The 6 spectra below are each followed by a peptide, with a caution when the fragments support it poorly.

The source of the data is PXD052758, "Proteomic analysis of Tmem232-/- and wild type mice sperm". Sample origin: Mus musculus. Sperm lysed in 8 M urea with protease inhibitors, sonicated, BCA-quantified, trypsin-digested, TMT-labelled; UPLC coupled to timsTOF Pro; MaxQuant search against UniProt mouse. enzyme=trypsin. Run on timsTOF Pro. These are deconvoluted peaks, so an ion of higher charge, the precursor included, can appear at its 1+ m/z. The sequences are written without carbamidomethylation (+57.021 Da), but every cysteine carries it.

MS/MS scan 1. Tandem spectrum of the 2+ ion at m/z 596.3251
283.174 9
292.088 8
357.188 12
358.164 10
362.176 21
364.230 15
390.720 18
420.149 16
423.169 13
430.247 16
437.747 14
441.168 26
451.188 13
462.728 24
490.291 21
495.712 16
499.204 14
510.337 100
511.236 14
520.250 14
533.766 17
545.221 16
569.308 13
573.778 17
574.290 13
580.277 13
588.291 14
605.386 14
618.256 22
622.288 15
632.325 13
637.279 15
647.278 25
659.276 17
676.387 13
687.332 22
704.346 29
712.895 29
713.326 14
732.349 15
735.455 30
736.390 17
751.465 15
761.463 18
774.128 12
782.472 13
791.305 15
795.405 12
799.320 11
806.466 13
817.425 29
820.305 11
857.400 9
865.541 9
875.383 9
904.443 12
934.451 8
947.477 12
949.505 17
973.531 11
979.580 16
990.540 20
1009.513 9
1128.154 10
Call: DPNNQLHIIK
How sure: 35%
Other contenders: something else [65%]
Annotation:
423.169	b4-H2O
441.168	b4
490.291	y8^2+
510.337	y4
865.541	y7
979.580	y8

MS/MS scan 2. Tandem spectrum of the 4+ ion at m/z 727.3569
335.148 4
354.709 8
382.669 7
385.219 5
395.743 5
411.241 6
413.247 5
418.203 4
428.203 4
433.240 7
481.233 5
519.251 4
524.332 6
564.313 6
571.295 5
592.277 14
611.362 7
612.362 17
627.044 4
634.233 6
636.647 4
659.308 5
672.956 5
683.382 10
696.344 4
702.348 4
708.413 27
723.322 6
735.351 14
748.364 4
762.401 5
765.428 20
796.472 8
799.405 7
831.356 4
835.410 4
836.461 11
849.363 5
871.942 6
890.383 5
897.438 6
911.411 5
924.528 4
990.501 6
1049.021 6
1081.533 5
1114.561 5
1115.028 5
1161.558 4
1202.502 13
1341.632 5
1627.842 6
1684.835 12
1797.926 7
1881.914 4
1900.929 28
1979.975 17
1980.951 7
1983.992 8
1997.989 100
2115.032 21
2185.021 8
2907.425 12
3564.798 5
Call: no peptide assigned

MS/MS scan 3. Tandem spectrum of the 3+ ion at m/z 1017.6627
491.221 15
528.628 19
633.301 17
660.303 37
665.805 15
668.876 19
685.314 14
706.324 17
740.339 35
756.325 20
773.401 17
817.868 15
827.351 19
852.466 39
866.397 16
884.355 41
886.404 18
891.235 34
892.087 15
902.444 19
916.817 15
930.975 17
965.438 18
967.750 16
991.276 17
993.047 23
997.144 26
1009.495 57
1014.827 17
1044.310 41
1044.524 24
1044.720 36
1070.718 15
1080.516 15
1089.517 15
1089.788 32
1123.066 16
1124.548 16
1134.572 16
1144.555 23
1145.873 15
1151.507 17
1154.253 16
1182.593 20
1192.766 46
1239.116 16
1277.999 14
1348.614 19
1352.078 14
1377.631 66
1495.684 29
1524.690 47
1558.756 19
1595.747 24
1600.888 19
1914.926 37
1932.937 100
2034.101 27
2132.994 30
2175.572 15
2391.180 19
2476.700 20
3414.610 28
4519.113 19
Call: unidentified

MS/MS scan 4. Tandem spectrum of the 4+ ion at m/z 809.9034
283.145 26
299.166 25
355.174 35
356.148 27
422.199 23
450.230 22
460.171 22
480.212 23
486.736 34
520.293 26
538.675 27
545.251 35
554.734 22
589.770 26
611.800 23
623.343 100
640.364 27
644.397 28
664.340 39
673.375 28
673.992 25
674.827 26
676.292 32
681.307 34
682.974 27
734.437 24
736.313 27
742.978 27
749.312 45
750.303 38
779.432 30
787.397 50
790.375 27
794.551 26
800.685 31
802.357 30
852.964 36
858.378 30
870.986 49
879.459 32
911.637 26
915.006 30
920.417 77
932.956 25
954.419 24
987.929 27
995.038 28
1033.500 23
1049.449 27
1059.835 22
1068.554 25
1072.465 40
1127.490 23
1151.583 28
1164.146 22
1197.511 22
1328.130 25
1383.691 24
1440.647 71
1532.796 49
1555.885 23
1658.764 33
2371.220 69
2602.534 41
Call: QGLDTDHVAPMEDSWLEHVLQLVPEHLK
How sure: 60%
Other contenders: something else [40%]
Annotation:
299.166	b3
623.343	y5
749.312	b7-H2O
750.303	b7-NH3
870.986	y14^2+
920.417	b9-NH3
954.419	b17-NH3^2+
1072.465	b19-NH3^2+
2371.220	y20

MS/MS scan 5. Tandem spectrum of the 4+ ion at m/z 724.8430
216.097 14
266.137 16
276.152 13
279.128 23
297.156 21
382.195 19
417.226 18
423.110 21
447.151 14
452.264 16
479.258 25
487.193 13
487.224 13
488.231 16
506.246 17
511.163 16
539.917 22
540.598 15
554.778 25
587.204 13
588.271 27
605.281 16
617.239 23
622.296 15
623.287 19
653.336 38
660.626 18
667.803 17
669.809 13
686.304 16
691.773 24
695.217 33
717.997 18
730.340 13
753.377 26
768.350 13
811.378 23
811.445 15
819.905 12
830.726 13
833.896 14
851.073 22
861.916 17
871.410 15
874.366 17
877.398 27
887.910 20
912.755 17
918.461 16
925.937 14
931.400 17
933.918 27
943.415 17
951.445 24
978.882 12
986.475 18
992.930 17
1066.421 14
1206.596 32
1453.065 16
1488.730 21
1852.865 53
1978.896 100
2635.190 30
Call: not identified

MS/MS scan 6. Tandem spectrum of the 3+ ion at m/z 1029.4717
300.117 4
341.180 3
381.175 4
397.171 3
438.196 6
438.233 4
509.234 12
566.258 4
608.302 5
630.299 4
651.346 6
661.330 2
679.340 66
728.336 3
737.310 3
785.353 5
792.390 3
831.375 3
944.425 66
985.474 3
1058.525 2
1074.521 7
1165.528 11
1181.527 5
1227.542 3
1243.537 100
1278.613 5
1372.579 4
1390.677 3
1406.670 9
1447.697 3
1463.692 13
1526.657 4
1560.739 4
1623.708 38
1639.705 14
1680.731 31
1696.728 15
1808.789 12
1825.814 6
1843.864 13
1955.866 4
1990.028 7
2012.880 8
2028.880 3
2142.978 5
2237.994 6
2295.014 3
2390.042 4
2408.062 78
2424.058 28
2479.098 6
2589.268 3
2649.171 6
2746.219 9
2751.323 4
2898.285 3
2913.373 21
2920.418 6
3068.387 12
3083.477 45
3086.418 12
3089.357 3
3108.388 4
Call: unidentified